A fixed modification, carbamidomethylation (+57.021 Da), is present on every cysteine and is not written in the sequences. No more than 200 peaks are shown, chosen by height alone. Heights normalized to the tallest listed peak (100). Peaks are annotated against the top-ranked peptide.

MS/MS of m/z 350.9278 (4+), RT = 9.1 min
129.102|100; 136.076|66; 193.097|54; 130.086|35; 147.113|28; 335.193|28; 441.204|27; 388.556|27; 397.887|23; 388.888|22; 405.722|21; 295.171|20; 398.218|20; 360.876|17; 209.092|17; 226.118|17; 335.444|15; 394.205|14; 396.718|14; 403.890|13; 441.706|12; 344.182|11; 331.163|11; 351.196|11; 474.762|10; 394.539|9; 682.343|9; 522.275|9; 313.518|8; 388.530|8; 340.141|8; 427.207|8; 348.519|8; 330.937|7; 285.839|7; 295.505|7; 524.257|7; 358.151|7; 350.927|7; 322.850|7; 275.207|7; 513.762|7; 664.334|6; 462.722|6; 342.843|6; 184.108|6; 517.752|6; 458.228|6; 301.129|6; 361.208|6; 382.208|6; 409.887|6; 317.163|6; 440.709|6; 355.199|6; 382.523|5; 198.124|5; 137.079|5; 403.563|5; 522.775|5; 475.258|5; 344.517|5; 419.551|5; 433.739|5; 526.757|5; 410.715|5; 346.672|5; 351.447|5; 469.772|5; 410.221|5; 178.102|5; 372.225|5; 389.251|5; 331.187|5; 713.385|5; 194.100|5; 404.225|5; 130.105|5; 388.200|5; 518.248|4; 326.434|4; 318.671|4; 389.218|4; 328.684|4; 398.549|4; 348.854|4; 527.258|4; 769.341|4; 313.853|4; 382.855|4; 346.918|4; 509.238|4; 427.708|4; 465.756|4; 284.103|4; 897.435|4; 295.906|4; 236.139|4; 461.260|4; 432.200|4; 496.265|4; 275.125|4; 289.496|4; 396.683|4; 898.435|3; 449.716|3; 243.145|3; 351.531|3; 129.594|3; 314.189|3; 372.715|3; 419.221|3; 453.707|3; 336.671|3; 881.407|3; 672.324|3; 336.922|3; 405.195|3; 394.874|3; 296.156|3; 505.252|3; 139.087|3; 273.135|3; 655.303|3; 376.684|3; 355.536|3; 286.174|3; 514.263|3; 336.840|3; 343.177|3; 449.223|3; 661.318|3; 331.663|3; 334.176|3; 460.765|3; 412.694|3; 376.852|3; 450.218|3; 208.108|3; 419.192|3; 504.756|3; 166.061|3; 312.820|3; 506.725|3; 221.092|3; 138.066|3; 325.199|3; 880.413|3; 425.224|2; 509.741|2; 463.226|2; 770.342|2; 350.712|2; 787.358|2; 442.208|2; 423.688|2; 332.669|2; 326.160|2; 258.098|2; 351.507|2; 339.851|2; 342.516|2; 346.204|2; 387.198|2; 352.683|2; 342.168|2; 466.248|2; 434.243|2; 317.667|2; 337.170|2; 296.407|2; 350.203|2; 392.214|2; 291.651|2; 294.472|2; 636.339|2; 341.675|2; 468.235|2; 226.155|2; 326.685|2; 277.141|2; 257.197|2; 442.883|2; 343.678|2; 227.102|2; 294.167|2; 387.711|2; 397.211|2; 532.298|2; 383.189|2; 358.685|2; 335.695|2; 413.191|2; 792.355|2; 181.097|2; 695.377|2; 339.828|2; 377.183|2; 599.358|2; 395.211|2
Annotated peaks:
y1: 147.113
y2: 275.207
y3: 389.251
y8++: 522.275
y8+++: 348.519
y9+++: 394.205
y9++++: 295.906
y10++++: 336.671
b2: 221.092
b3: 358.151
b5++: 326.160
b6++: 376.684
b7: 881.407
b7++: 441.204
b7+++: 294.472
b8++: 506.725
y1-H2O: 129.102
y1-NH3: 130.086
y2-H2O: 257.197
y2-NH3++: 129.594
y3-NH3: 372.225
y8-NH3++: 513.762
b3-H2O: 340.141
b7-H2O++: 432.200
a2: 193.097
p-NH3++++: 346.672
p++++: 350.927
internal-RTE: 387.198
internal-HRTE: 524.257
Y immonium: 136.076
y1-H2O isotope: 130.105
Y immonium isotope: 137.079
a2 isotope: 194.100
y9++++ isotope: 296.156
y9++++ 2nd isotope: 296.407
y10++++ isotope: 336.922
y10++++ 2nd isotope: 337.170
y8+++ isotope: 348.854
b6++ isotope: 377.183
y9+++ isotope: 394.539
y9+++ 2nd isotope: 394.874
y9+++ 3rd isotope: 395.211
b7++ isotope: 441.706
b7++ 2nd isotope: 442.208
y8-NH3++ isotope: 514.263
y8++ isotope: 522.775
Interpretation: GYHHRTEMNKK 99%
Modified residues: none; Formula: C59H93N21O17S; Calculated mass: 1399.6779 Da; Precursor error: +3.0 ppm; Matched intensity: 38%; Backbone bonds with an ion: 9 of 10; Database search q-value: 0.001; From protein: 60S ribosomal protein L3 (LOC113506956, A0A7E5WYP5); Residues: 273-283; Taxon: Trichoplusia ni

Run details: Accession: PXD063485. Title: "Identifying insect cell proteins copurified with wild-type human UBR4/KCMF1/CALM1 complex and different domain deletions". Origin (species): Trichoplusia ni. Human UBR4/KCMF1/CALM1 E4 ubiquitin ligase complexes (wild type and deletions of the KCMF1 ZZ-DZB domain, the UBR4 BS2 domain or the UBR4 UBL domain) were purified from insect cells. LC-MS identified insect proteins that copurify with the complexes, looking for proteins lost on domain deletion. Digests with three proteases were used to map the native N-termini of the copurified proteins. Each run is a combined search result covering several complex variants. Sample details: strain: High Five cells; material: purified recombinant human UBR4/KCMF1/CALM1 complex with copurified insect proteins; extract: HisTrap affinity and size-exclusion purification. Digestion was done with trypsin. The mass spectrometer used was Orbitrap Exploris 480, with HCD as the fragmentation method.